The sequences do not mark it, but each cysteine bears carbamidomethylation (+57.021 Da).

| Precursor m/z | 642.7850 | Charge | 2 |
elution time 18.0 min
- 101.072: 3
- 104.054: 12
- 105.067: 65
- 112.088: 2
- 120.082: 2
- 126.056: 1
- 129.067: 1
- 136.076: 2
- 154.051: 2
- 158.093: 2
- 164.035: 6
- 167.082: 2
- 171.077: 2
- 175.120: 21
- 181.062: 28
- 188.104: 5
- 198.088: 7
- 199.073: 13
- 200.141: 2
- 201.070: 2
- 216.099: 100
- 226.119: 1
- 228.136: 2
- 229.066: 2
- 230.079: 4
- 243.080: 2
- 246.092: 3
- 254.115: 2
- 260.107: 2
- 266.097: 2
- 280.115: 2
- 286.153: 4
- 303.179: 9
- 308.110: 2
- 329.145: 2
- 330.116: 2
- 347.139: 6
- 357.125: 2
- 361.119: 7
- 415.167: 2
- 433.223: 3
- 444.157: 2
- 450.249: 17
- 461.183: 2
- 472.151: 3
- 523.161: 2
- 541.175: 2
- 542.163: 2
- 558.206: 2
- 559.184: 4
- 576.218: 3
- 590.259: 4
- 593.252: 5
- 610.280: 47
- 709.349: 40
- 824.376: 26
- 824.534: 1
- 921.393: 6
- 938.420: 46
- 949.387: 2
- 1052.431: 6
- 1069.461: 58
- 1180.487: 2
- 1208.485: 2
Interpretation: SQMNDVCFQR (0.99)
Mods: only the fixed ones; Theoretical neutral mass: 1283.5387 Da; Mass error: +13.0 ppm; Bonds covered: 8 of 9; Protein match: Nucleoprotein (NP, A0A6G9JWQ2); Position in protein: 202-211; Peptide ends: one end was not made by the enzyme
Fragment matches:
| m/z | ion |
|---|---|
| 216.099 | b2 |
| 1069.461 | y8 |
| 610.280 | y4 |
| 938.420 | y7 |
| 709.349 | y5 |
| 824.376 | y6 |
| 175.120 | y1 |
| 450.249 | y3 |
| 199.073 | b2-NH3 |
| 104.054 | imm. M |
| 303.179 | y2 |
| 361.119 | int(MND) |
| 198.088 | b2-H2O |
| 921.393 | y7-NH3 |
| 347.139 | b3 |
| 1052.431 | y8-NH3 |
| 188.104 | a2 |
| 593.252 | y4-NH3 |
| 590.259 | y9-H2O 2+ |
| 286.153 | y2-NH3 |
| 230.079 | int(ND) |
| 559.184 | b5-NH3 |
| 246.092 | int(MN) |
| 101.072 | imm. Q |
| 433.223 | y3-NH3 |
| 329.145 | int(NDV) |
| 444.157 | b4-NH3 |
| 461.183 | b4 |
| 1180.487 | y9-NH3 |
| 158.093 | y1-NH3 |
| 280.115 | int(CF-CO) |
| 308.110 | int(CF) |
| 260.107 | int(QM) |
| 558.206 | b5-H2O |
| 330.116 | b3-NH3 |
| 112.088 | imm. R-NH3 |
| 120.082 | imm. F |

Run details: The study's record names Influenza B virus and Influenza B virus (B/Yamanashi/61/2008). The sample: strain: B/Yamanashi/61/2008; extract: in-gel tryptic digest. Cleaved with trypsin. Spectra from Q Exactive.